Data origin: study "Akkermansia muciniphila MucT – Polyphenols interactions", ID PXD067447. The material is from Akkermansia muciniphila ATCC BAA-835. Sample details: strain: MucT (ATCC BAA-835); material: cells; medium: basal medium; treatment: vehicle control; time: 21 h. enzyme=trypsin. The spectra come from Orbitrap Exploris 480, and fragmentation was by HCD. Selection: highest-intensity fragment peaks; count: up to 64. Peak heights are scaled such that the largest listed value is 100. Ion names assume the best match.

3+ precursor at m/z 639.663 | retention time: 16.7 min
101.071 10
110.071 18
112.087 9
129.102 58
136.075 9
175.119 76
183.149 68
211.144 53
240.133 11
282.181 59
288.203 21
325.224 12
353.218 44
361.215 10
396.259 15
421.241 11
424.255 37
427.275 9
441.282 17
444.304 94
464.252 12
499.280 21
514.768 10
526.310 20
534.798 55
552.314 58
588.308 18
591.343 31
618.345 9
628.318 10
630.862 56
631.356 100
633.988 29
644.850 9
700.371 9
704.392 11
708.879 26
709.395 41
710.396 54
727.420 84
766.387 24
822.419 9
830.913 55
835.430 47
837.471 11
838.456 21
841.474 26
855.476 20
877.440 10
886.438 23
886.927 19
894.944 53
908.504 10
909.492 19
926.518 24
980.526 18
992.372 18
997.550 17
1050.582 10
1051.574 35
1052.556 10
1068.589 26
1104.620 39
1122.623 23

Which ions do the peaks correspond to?
| m/z | ion |
|---|---|
| 175.119 | y1 |
| 361.215 | y6++ |
| 514.768 | y9++ |
| 588.308 | y10++ |
| 644.850 | y11++ |
| 708.879 | y12++ |
| 766.387 | y13++ |
| 830.913 | y14++ |
| 894.944 | y15++ |
| 704.392 | y6-NH3 |
| 700.371 | y12-NH3++ |
| 886.438 | y15-NH3++ |
| 240.133 | b2-NH3 |
| 633.988 | prec-NH3+++ |
| 101.071 | imm(Q) |
| 110.071 | imm(H) |
| 112.087 | imm(R-NH3) |
| 136.075 | imm(Y) |

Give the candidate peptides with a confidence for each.
KQEDQIFGSYPGVHRR (prob. 0.99)

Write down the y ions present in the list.
y1, y6, y9, y10, y11, y12, y13, y14 and y15.